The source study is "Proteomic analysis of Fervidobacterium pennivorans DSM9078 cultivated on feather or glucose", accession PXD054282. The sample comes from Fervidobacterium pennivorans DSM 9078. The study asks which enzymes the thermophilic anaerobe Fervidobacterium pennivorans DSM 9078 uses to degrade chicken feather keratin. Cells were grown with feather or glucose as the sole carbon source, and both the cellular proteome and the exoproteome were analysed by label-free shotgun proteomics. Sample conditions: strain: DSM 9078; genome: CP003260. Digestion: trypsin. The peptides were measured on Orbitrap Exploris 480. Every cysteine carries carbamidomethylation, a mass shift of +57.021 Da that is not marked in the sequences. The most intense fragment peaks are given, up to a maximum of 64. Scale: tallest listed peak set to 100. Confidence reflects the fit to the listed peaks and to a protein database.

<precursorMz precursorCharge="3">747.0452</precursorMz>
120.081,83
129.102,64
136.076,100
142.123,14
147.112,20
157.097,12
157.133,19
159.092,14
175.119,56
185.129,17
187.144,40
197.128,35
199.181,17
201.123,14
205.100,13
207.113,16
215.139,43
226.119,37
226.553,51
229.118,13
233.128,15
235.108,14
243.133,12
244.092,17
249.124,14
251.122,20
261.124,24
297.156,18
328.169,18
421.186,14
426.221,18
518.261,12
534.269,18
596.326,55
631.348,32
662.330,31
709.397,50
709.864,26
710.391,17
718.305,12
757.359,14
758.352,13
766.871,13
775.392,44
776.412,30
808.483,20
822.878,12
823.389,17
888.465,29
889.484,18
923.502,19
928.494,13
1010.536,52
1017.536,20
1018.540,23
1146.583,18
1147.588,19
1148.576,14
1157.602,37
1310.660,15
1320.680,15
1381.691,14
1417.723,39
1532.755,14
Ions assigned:
- imm(Y), 136.076
- imm(F), 120.081
- y1, 175.119
- y5, 596.326
- y9, 1010.536
- b2, 215.139
- a2, 187.144
- y12, 1417.723
- y10, 1157.602
- b2-H2O, 197.128
- int(PY), 261.124
- y7, 808.483
- y8, 923.502
- y3, 426.221
- b3-H2O, 328.169
- int(FS-CO), 207.113
- y11, 1320.680
- int(PY-CO), 233.128
- int(ID-CO), 201.123
- int(FT), 249.124
- int(FS), 235.108
- y13, 1532.755
- int(ID), 229.118
- y13-NH3++, 758.352
- y13++, 766.871
- y3-NH3++, 205.100
Match: LTMFTIDPYFSDVIGINHR
How sure: 99%
Could also be: none
Chemical formula: C103H155N25O29S; Calculated monoisotopic mass: 2238.1143 Da; Explained intensity: 48%; Backbone bonds with an ion: 11 of 18; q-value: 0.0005; Precursor neutral mass: 2238.114 Da; Residues whose order the peaks leave open: L1-T2, M3-I6, V13-I14, G15-I16, N17-H18